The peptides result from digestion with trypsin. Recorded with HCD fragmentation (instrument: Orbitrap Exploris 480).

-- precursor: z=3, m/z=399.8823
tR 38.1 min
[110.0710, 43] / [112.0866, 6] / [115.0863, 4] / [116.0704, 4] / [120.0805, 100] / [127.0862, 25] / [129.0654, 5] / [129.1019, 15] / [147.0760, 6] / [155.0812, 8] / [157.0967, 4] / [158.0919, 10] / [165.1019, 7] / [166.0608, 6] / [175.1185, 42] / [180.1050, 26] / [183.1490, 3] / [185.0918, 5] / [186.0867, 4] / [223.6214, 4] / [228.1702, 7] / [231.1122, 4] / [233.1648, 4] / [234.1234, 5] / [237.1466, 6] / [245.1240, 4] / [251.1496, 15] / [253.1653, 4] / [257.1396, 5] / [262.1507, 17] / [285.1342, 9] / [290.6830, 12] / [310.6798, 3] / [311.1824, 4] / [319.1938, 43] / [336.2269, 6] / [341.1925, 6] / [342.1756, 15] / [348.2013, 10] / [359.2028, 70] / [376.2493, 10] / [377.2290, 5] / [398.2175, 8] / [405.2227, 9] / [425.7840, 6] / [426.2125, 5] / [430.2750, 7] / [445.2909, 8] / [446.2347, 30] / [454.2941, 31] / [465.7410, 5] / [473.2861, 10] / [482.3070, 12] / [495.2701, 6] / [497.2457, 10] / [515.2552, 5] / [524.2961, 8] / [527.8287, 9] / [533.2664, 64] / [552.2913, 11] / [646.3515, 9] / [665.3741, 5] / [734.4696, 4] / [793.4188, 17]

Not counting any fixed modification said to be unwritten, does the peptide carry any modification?
No, none to report.

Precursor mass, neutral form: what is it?
1196.625 Da; that is (m/z − 1.00728) times 3.

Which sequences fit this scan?
GPLHFISSPSR (very high, 99%)

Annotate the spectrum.
- y1, 175.1185
- y2, 262.1507
- y3, 359.2028
- y3(2+), 180.1050
- y4, 446.2347
- y4(2+), 223.6214
- y5, 533.2664
- y6, 646.3515
- y7, 793.4188
- y8(2+), 465.7410
- b2, 155.0812
- b4, 405.2227
- b5, 552.2913
- b6, 665.3741
- y1-17, 158.0919
- y2-17, 245.1240
- y3-18, 341.1925
- y3-17, 342.1756
- y5-18, 515.2552
- a2, 127.0862
- a4, 377.2290
- a5, 524.2961
- int. SP-28, 157.0967
- int. SP, 185.0918
- int. LH, 251.1496
- int. HF-28, 257.1396
- int. HF, 285.1342
- int. PLH, 348.2013
- int. LHF, 398.2175
- int. PLHF, 495.2701
- imm. H, 110.0710
- imm. R-17, 112.0866
- imm. F, 120.0805

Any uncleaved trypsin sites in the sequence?
Missed sites: 0.

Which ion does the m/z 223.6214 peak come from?
m/z 223.6214 is identified as y4(2+), representing the last 4 residues (SPSR), charge 2+.

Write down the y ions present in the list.
y1, y2, y3, y4, y5, y6, y7 and y8.